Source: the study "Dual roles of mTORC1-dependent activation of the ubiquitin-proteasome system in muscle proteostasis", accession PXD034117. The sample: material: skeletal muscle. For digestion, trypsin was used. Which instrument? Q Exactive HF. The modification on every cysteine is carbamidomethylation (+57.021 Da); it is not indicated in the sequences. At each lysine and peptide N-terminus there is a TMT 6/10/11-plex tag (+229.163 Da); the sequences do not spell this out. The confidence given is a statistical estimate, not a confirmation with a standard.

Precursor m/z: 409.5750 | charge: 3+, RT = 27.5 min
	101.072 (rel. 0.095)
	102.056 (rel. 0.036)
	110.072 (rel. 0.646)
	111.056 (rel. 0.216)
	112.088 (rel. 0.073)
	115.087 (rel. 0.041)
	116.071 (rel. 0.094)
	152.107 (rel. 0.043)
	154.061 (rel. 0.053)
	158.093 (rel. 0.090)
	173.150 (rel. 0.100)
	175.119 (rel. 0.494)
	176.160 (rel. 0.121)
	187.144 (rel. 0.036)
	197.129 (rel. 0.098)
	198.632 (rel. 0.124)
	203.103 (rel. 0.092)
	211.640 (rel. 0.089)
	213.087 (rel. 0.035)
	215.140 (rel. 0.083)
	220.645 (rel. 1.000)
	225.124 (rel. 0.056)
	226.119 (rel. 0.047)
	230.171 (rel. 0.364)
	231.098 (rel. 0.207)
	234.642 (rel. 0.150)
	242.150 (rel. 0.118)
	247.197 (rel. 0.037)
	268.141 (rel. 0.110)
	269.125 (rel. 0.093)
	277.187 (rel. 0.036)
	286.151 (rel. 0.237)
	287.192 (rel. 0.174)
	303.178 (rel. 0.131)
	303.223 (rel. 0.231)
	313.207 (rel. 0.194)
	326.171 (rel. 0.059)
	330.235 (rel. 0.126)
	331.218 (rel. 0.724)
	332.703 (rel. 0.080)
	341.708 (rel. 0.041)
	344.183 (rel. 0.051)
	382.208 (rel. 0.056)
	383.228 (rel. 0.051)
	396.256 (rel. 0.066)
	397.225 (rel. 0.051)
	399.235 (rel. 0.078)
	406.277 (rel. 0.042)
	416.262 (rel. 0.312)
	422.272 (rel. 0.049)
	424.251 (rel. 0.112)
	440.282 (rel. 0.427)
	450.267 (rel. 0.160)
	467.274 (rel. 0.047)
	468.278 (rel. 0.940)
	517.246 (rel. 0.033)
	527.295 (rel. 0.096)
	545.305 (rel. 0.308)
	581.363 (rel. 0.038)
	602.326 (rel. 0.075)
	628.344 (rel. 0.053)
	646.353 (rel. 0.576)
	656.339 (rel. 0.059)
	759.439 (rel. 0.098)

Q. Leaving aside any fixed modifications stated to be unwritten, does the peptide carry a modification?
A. None.

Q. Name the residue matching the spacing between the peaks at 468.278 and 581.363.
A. Taking the difference yields 113.085, in agreement with leucine or isoleucine (L/I), residue mass 113.084.

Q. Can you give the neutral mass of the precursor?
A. Subtract 1.00728 from the m/z and multiply the result by 3: 1225.703 Da.

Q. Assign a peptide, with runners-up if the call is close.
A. THLTELQR
Conf.: 99%

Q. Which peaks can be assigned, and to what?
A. 468.278 [b2], 331.218 [b1], 110.072 [imm. H], 646.353 [y5], 175.119 [y1], 440.282 [a2], 230.171 [whole tag], 416.262 [y3], 545.305 [y4], 286.151 [y2-NH3], 303.223 [a1], 231.098 [internal-TE], 450.267 [b2-H2O], 234.642 [b2++], 303.178 [y2], 242.150 [internal-LQ], 197.129 [internal-LT-H2O], 759.439 [y6], 527.295 [y4-H2O], 101.072 [imm. Q], 203.103 [internal-TE-CO], 158.093 [y1-NH3], 215.140 [internal-LT], 332.703 [b4-H2O++], 399.235 [y3-NH3], 112.088 [imm. R-NH3], 326.171 [internal-LTE-H2O], 628.344 [y5-H2O], 344.183 [internal-LTE], 397.225 [b5-H2O++], 341.708 [b4++], 581.363 [b3], 187.144 [internal-LT-CO], 102.056 [imm. E], 213.087 [internal-TE-H2O]

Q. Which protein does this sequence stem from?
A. 2-oxoglutarate dehydrogenase complex component E1 (Ogdh, Q60597), residues 1001 to 1008.